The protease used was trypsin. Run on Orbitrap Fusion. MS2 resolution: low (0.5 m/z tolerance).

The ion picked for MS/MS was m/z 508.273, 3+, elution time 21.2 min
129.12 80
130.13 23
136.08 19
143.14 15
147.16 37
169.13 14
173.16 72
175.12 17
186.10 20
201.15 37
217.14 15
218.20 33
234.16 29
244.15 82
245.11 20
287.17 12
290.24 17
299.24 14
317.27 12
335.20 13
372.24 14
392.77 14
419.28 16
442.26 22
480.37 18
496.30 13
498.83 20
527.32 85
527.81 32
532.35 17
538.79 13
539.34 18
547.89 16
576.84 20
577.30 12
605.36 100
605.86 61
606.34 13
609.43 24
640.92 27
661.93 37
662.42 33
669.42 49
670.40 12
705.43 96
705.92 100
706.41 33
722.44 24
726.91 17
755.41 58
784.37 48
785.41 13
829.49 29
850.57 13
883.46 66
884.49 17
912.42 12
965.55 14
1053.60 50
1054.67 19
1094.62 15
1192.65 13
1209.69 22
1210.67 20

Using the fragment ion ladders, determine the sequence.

For precursor m/z 508.273 and charge 3+: neutral mass 1521.797 Da.

y ladder, starting at 19.018 for water plus a proton, read from the C-terminus:
y1 147.16: +128.14 = K/Q
y2 218.20: +71.04 = A
y3 317.27: +99.07 = V
y4 480.37: +163.10 = Y
y5 609.43: +129.06 = E
y6 722.44: +113.01 = L/I
y7 850.57: +128.13 = K/Q
y8 965.55: +114.98 = D
y9 1094.62: +129.07 = E
y10 1209.69: +115.07 = D
Intact peptide (MH+) less the final y ion: 313.11 = an unresolved gap

Putting the steps together: {313.11}DED(K/Q)LEYVA(K/Q). This is not a full sequence. Read L as L or I.

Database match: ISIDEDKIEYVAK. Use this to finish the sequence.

313.11 = ISI (calculated 313.200)
Its calculated mass is 1521.793 Da, and the precursor gives 1521.797.

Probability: 99%
Fragment matches:
y10^2	605.36
y12^2	705.43
y1-H2O	129.12
a2	173.16
y1	147.16
b2	201.15
y11^2	661.93
y2	218.20
y6	722.44
y5	609.43
y10	1209.69
y10+i	1210.67
Y immonium	136.08
y4	480.37
y9^2	547.89
y9	1094.62
y3-H2O	299.24
y8	965.55
y9-H2O^2	538.79
y10-NH3	1192.65
y7	850.57
y3	317.27